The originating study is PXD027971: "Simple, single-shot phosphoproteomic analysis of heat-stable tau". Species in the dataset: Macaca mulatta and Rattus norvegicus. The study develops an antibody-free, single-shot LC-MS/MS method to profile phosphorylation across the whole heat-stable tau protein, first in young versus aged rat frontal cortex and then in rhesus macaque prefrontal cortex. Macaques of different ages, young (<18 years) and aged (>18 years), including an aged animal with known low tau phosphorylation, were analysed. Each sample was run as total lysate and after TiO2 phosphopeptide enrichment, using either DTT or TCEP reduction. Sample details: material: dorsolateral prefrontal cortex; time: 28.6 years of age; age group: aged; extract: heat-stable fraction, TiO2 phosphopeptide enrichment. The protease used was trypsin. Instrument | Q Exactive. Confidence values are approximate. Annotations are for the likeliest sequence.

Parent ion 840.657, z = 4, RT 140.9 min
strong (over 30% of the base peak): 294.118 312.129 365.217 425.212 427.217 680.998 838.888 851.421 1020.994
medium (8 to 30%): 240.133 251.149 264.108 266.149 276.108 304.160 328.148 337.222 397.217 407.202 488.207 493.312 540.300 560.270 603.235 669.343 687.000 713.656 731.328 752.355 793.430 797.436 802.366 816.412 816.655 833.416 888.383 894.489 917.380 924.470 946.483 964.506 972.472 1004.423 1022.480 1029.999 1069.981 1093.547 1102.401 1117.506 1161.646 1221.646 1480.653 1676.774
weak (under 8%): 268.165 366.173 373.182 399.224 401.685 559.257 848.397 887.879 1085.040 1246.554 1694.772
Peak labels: 251.149 int HL, 266.149 int PPA, 268.165 int PAV, 294.118 b3-H2O, 304.160 y2, 312.129 b3, 328.148 int PTE, 365.217 int PPAV, 373.182 y3-H3PO4, 397.217 a4, 401.685 y7-H3PO4^2, 407.202 b4-H2O, 425.212 b4, 427.217 int PTEV, 488.207 y4-H3PO4, 540.300 int PTEVI, 559.257 y10-H3PO4^2, 560.270 int PVSFE, 603.235 y5-H3PO4, 669.343 int PTEVIE, 713.656 y19^3, 731.328 y6-H3PO4, 752.355 b7, 793.430 b15^2, 802.366 y7-H3PO4, 833.416 b8-H2O, 838.888 y15-H3PO4^2, 851.421 b8, 887.879 y15^2, 888.383 y15^2 13C, 964.506 b9, 972.472 y18-H3PO4^2, 1004.423 y9-H3PO4, 1020.994 y19-H3PO4^2, 1069.981 y19^2, 1085.040 y20-H3PO4^2, 1093.547 b10, 1102.401 y9, 1117.506 y10-H3PO4, 1221.646 b11, 1246.554 y11-H3PO4, 1480.653 y13-H3PO4, 1676.774 y15-H3PO4
Leading candidate: SSHLPTEVIEKPPAVPVSFEISDAKDDS[Phospho]ER
Assignment confidence: 0.99
Backbone bonds with an ion: 10 of 29 | Order not shown by the fragments: S1-H3, P5-E7, P12-V15, P16-I21, S22-S28, E29-R30